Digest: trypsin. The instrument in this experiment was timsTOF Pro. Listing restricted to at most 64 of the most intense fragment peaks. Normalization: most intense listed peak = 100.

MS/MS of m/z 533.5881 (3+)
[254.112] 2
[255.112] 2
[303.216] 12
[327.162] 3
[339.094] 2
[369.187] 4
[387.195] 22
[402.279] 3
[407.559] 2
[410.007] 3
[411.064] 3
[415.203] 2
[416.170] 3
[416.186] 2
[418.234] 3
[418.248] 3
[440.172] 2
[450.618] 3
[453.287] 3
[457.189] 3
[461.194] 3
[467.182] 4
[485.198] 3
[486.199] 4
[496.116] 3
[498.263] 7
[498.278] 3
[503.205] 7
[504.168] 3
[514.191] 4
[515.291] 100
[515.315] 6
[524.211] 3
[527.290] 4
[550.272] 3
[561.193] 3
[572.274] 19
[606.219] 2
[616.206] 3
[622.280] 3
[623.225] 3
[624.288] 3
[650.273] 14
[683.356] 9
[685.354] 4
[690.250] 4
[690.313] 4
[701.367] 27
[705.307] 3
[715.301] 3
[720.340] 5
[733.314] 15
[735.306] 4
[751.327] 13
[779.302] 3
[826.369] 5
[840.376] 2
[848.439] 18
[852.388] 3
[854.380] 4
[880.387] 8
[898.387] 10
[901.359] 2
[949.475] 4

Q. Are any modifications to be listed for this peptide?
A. No modification to report.

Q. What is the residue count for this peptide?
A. 13 residues in total.

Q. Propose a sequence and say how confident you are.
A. KDDGSFTFWPDRK [99%]

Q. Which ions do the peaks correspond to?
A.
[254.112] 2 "none"
[255.112] 2 "none"
[303.216] 12 "y2"
[327.162] 3 "none"
[339.094] 2 "none"
[369.187] 4 "int. PDR"
[387.195] 22 "none"
[402.279] 3 "none"
[407.559] 2 "none"
[410.007] 3 "none"
[411.064] 3 "none"
[415.203] 2 "none"
[416.170] 3 "b4"
[416.186] 2 "none"
[418.234] 3 "none"
[418.248] 3 "y3"
[440.172] 2 "none"
[450.618] 3 "none"
[453.287] 3 "none"
[457.189] 3 "none"
[461.194] 3 "none"
[467.182] 4 "none"
[485.198] 3 "b5-18"
[486.199] 4 "none"
[496.116] 3 "none"
[498.263] 7 "y4-17"
[498.278] 3 "none"
[503.205] 7 "b5"
[504.168] 3 "none"
[514.191] 4 "none"
[515.291] 100 "y4"
[515.315] 6 "none"
[524.211] 3 "none"
[527.290] 4 "none"
[550.272] 3 "none"
[561.193] 3 "none"
[572.274] 19 "none"
[606.219] 2 "none"
[616.206] 3 "none"
[622.280] 3 "a6"
[623.225] 3 "none"
[624.288] 3 "none"
[650.273] 14 "b6"
[683.356] 9 "y5-18"
[685.354] 4 "none"
[690.250] 4 "none"
[690.313] 4 "none"
[701.367] 27 "y5"
[705.307] 3 "none"
[715.301] 3 "none"
[720.340] 5 "none"
[733.314] 15 "b7-18"
[735.306] 4 "none"
[751.327] 13 "b7"
[779.302] 3 "none"
[826.369] 5 "none"
[840.376] 2 "none"
[848.439] 18 "y6"
[852.388] 3 "none"
[854.380] 4 "none"
[880.387] 8 "b8-18"
[898.387] 10 "b8"
[901.359] 2 "none"
[949.475] 4 "y7"

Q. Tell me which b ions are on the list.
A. b4, b5, b6, b7 and b8.